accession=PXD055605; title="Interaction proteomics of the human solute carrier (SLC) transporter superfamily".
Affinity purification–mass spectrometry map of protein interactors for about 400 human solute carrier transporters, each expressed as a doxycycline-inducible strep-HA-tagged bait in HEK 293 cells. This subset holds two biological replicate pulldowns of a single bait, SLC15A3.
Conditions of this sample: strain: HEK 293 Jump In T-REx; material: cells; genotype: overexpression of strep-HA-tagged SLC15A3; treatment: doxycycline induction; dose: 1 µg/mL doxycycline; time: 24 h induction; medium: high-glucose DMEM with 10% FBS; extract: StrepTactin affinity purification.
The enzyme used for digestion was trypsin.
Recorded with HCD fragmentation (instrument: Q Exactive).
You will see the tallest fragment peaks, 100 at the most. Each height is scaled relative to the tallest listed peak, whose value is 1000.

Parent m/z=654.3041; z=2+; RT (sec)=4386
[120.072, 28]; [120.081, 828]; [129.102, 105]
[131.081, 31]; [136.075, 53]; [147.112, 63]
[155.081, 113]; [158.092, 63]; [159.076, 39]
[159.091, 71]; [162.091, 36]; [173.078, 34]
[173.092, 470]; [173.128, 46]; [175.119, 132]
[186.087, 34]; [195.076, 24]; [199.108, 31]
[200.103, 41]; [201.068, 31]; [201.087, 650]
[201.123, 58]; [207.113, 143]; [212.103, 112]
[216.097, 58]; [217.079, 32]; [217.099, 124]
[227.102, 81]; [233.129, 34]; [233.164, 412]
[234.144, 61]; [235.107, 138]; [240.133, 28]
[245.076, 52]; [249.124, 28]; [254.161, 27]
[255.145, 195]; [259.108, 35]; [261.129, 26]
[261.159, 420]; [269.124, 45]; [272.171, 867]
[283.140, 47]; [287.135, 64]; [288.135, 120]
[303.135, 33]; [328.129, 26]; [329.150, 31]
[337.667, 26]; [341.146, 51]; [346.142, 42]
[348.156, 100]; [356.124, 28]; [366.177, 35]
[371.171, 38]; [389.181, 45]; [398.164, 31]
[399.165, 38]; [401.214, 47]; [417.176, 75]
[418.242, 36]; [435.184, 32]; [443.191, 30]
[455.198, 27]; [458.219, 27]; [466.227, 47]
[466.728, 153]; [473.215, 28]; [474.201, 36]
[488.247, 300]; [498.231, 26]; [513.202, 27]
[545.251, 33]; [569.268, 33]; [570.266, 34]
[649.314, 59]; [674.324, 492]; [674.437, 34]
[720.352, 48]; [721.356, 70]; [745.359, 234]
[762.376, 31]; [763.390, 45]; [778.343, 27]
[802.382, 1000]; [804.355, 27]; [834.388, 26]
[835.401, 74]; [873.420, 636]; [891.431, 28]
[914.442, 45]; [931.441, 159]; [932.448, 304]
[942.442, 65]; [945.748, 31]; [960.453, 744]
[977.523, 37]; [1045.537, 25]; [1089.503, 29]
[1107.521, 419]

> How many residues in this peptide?
Length: 12 residues.

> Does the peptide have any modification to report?
No modifications to list.

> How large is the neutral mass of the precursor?
With 1.00728 as the proton mass, (m/z − 1.00728) × 2 = 1306.594 Da.

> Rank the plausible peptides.
AEFSAGAWSEPR
P(correct): 0.99
Not ruled out: n/a

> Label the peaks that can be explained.
F immonium: 120.081
int SA-CO: 131.081
y1-NH3: 158.092
int SA: 159.076
W immonium: 159.091
a2: 173.092
y1: 175.119
int EP-CO: 199.108
int AGA: 200.103
b2: 201.087
int FS-CO: 207.113
int SAG: 216.097
int FS-H2O: 217.099
int EP: 227.102
int FS: 235.107
y2-H2O: 254.161
y2-NH3: 255.145
y2: 272.171
int SAGA: 287.135
b3: 348.156
y3: 401.214
b4-H2O: 417.176
b4: 435.184
int AWSE: 474.201
y4: 488.247
y5: 674.324
y6: 745.359
y7: 802.382
y8: 873.420
y9-H2O: 942.442
y9: 960.453
y10-H2O: 1089.503
y10: 1107.521
Probable co-eluting peptide: FLIPNASQAESK (2+), giving y1 147.112, y2 234.144, b2 261.159, y6 649.314, y7 720.352, y8 834.388, y9 931.441